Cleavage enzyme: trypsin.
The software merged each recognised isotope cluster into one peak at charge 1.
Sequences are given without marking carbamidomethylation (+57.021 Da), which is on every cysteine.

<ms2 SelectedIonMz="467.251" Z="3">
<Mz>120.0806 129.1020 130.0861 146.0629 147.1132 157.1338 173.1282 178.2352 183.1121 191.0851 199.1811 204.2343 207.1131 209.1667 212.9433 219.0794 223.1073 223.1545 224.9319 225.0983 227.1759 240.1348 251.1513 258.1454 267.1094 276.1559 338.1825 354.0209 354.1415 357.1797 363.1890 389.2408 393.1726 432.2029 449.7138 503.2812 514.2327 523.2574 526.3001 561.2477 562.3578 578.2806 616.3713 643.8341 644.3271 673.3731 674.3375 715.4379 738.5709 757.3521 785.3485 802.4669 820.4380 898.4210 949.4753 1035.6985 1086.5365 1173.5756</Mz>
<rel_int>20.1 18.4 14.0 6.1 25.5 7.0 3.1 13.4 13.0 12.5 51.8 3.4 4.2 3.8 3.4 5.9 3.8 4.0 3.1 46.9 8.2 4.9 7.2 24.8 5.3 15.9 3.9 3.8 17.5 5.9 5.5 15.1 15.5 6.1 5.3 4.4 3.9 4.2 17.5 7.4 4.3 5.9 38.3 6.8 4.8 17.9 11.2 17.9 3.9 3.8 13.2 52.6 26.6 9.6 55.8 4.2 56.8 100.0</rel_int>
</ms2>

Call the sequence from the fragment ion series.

Converting the precursor at m/z 467.251 (3+) to neutral mass gives 1398.731 Da.

Reading from the C-terminal end, the y series starts at water plus a proton (19.018):
y1 147.1132: +128.0954 = K
y2 276.1559: +129.0427 = E
y3 389.2408: +113.0849 = L/I
y4 526.3001: +137.0593 = H
y5 673.3731: +147.0730 = F
y6 820.4380: +147.0649 = F
y7 949.4753: +129.0373 = E
y8 1086.5365: +137.0612 = H
y9 1173.5756: +87.0391 = S
Spacing between the final y ion and MH+: 226.16 = a gap consistent with L/I + L/I

The steps fix [226.16]SHEFFHLEK, where a mass stands for residues that they leave open. Mass does not tell L from I, so L stands for either.

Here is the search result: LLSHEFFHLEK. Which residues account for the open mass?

226.16 = LL (calculated 226.168)
Total: 1398.730 Da calculated, 1398.731 Da from the precursor.

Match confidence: 99%
Annotated peaks: 120.0806 [imm(F)]; 129.1020 [y(1)-H2O]; 130.0861 [y(1)-NH3]; 147.1132 [y(1)]; 199.1811 [a(2)]; 209.1667 [b(2)-H2O]; 223.1545 [int. HL-CO]; 225.0983 [int. SH]; 227.1759 [b(2)]; 251.1513 [int. HL]; 258.1454 [y(2)-H2O]; 267.1094 [int. HE]; 276.1559 [y(2)]; 338.1825 [int. LSH]; 354.1415 [int. SHE]; 389.2408 [y(3)]; 432.2029 [int. FFH]; 526.3001 [y(4)]; 561.2477 [int. HEFF]; 578.2806 [y(9)-H2O++]; 643.8341 [y(10)++]; 673.3731 [y(5)]; 820.4380 [y(6)]; 949.4753 [y(7)]; 1086.5365 [y(8)]; 1173.5756 [y(9)]